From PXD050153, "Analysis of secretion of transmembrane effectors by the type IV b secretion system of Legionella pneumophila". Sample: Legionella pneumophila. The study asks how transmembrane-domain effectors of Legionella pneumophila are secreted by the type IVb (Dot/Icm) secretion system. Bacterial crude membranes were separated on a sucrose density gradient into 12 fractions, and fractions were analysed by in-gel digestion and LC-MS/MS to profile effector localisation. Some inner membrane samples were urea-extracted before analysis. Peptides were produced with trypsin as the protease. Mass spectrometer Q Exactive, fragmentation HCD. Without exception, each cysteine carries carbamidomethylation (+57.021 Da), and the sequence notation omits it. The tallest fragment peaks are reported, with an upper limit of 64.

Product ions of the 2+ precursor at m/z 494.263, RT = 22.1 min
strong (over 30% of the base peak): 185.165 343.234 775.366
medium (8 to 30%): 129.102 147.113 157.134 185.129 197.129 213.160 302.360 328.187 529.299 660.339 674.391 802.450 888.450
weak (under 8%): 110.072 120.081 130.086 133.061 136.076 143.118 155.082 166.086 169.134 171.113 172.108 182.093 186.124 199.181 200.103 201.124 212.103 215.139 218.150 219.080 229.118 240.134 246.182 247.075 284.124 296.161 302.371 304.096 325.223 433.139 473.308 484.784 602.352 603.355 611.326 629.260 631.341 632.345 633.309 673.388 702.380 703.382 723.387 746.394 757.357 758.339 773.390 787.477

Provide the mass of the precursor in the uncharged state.
The value is 986.511 Da, the product of (m/z − 1.00728) and 2.

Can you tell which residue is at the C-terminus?
It is lysine (K).

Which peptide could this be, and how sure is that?
- VLDMGEPVK (prob. 0.99)

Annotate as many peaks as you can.
129.102 y1-H2O | 130.086 y1-NH3 | 147.113 y1 | 169.134 internal PV-CO | 185.165 a2 | 197.129 internal PV | 201.124 internal LD-CO | 213.160 b2 | 219.080 internal DM-CO | 229.118 internal LD | 246.182 y2 | 247.075 internal DM | 284.124 internal GEP | 304.096 internal DMG | 325.223 y3-H2O | 328.187 b3 | 343.234 y3 | 433.139 internal DMGE | 529.299 y5 | 660.339 y6 | 757.357 y7-H2O | 758.339 y7-NH3 | 775.366 y7 | 888.450 y8

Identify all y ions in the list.
y1, y2, y3, y5, y6, y7 and y8.

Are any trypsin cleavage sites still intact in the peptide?
No missed cleavages.

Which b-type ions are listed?
b2 and b3.